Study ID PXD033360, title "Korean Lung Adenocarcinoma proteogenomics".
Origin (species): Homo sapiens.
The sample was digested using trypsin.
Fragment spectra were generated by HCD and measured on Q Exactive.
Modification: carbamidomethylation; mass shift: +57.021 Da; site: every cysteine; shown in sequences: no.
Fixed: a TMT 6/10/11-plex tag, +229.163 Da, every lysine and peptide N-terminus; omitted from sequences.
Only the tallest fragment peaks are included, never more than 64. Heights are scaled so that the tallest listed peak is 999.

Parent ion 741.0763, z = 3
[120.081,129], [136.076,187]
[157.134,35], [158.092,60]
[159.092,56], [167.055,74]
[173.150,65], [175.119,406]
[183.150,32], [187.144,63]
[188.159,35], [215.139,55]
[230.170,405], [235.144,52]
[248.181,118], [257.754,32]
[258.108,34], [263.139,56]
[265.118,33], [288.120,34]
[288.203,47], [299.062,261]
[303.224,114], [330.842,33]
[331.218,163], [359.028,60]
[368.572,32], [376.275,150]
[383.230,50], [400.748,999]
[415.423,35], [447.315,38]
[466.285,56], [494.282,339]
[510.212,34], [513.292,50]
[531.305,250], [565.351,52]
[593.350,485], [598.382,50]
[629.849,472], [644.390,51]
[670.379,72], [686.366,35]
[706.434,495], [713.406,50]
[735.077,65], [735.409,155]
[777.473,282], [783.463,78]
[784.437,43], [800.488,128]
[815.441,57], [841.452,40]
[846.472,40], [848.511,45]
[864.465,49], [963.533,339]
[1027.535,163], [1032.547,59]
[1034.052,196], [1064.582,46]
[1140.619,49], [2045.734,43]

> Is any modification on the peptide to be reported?
No.

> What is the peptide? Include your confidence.
TYVLAADTLEDLRGWLR (firm, 99%)

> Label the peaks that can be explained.
136.076 → Y immonium
158.092 → y1-17
159.092 → W immonium
175.119 → y1
187.144 → internal TL-28
215.139 → internal TL
230.170 → whole tag
235.144 → internal YV-28
258.108 → internal AAD
263.139 → internal YV
288.120 → internal ADT
288.203 → y2
303.224 → a1
331.218 → b1
400.748 → y6^2
466.285 → a2
494.282 → b2
513.292 → y4-18
531.305 → y4
565.351 → a3
593.350 → b3
629.849 → y10^2
670.379 → y5-17
706.434 → b4
735.077 → prec-18^3
735.409 → prec-17^3
777.473 → b5
783.463 → y6-17
800.488 → y6
848.511 → b6
963.533 → b7
1027.535 → y8-17
1064.582 → b8
1140.619 → y9-17

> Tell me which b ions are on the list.
b1, b2, b3, b4, b5, b6, b7 and b8.

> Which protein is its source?
Pleckstrin homology domain-containing family A member 4 (PLEKHA4, Q9H4M7), residues 130 to 146.

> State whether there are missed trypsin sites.
Missed cleavage count: 1; located after R13.